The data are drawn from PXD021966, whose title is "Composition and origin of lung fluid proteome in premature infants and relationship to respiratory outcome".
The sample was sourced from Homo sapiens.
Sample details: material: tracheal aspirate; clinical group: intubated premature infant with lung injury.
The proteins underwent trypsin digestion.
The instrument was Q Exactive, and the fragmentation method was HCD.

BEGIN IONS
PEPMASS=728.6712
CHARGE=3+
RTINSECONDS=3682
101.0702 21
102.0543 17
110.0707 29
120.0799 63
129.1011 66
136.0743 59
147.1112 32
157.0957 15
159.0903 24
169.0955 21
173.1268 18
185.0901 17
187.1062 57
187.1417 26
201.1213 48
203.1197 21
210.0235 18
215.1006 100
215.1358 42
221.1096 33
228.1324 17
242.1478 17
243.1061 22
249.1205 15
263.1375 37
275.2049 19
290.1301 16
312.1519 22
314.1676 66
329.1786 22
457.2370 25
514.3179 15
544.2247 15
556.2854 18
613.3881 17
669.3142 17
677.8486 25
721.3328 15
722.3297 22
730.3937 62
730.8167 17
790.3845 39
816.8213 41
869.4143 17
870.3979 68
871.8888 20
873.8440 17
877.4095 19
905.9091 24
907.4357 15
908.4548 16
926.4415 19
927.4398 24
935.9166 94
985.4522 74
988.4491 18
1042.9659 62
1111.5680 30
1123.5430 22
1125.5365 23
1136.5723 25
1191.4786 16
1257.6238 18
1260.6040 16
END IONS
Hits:
1. VDVMC[+57.0215]TAFHDNEETFLKK (99%)
Mods: carbamidomethylation on C5; Calculated monoisotopic mass: 2183.0027 Da; Mass error: -5.0 ppm; Explained intensity: 43%; Bonds covered: 9 of 17; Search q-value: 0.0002; Neutral mass: 2182.992 Da; Specificity: one end was not made by the enzyme
Explained peaks: y1+ (147.1112), y2+ (275.2049), y9+ (1123.5430), y10+ (1260.6040), y13++ (790.3845), y14++ (870.3979), y15++ (935.9166), y16++ (985.4522), y17++ (1042.9659), b2+ (215.1006), b3+ (314.1676), y1-H2O+ (129.1011), a2+ (187.1062), int. TF (249.1205), imm(E) (102.0543), imm(H) (110.0707), imm(F) (120.0799)